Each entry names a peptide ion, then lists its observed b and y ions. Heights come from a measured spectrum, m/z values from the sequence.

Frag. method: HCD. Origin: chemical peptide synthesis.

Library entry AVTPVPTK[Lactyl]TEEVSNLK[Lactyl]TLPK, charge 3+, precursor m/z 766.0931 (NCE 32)
1731.938|2 <y14>
1638.859|2 <b15>
1630.890|2 <y13>
1430.774|2 <y12>
1329.726|7 <y11>
1225.631|7 <b11>
1200.683|6 <y10>
1096.589|3 <b10>
1071.641|7 <y9>
1063.583|4 <y18^2>
972.572|31 <y8>
914.999|24 <y15^2>
885.540|14 <y7>
866.498|1 <b8>
771.497|8 <y6>
706.369|4 <b13^2>
658.413|35 <y5>
565.334|5 <b6>
468.282|15 <b5>
458.297|16 <y4>
369.213|23 <b4>
357.250|23 <y3>
329.710|2 <y5^2>
272.160|35 <b3>
244.166|100 <y2>
171.113|89 <b2>
147.113|32 <y1>

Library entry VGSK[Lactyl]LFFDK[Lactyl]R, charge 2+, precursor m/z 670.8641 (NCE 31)
1241.652|10 <y9>
1184.631|6 <y8>
1166.609|1 <b9>
1097.599|7 <y7>
966.493|1 <b8>
897.483|58 <y6>
851.466|1 <b7>
784.399|100 <y5>
704.398|1 <b6>
637.330|34 <y4>
621.330|1 <y9^2>
583.808|2 <b9^2>
557.329|6 <b5>
549.303|5 <y7^2>
490.262|16 <y3>
449.245|1 <y6^2>
444.245|11 <b4>
426.237|15 <b7^2>
392.703|1 <y5^2>
375.235|60 <y2>
279.168|1 <b5^2>
244.129|5 <b3>
175.119|13 <y1>
157.097|23 <b2>

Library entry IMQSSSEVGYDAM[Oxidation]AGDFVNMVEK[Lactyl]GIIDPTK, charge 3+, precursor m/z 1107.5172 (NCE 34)
1834.926|2 <y16>
1662.877|2 <y14>
1515.809|9 <y13>
1416.740|34 <y12>
1415.582|2 <b13>
1302.697|14 <y11>
1268.546|4 <b12>
1197.509|3 <b11>
1171.657|32 <y10>
1082.482|4 <b10>
1072.589|36 <y9>
943.546|26 <y8>
919.419|4 <b9>
862.398|10 <b8>
763.329|8 <b7>
743.430|45 <y7>
686.408|10 <y6>
634.286|3 <b6>
573.324|24 <y5>
547.254|3 <b5>
472.277|3 <y8^2>
460.240|48 <y4>
373.190|11 <b3>
345.213|100 <y3>
248.160|11 <y2>
245.132|9 <b2>
147.113|14 <y1>

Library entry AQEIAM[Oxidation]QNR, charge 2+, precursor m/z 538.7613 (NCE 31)
877.420|88 <y7>
748.377|40 <y6>
635.293|67 <y5>
564.256|20 <y4>
503.243|2 <y8^2>
442.230|5 <b4>
439.213|1 <y7^2>
417.220|16 <y3>
374.692|3 <y6^2>
329.146|56 <b3>
318.150|3 <y5^2>
289.162|8 <y2>
282.632|1 <y4^2>
200.103|100 <b2>
175.119|16 <y1>

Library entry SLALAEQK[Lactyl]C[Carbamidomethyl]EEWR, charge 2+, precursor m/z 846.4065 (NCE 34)
713.383|3 <b7>
619.283|14 <y4>
585.324|2 <b6>
490.241|15 <y3>
456.282|6 <b5>
385.245|13 <b4>
361.198|31 <y2>
272.160|100 <b3>
201.123|79 <b2>
175.119|31 <y1>

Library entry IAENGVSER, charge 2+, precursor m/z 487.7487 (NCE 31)
861.406|100 <y8>
790.369|75 <y7>
661.326|49 <y6>
547.283|28 <y5>
490.262|15 <y4>
431.207|10 <y8^2>
395.688|1 <y7^2>
391.194|31 <y3>
331.167|1 <y6^2>
314.171|14 <b3>
304.162|5 <y2>
185.128|65 <b2>
175.119|79 <y1>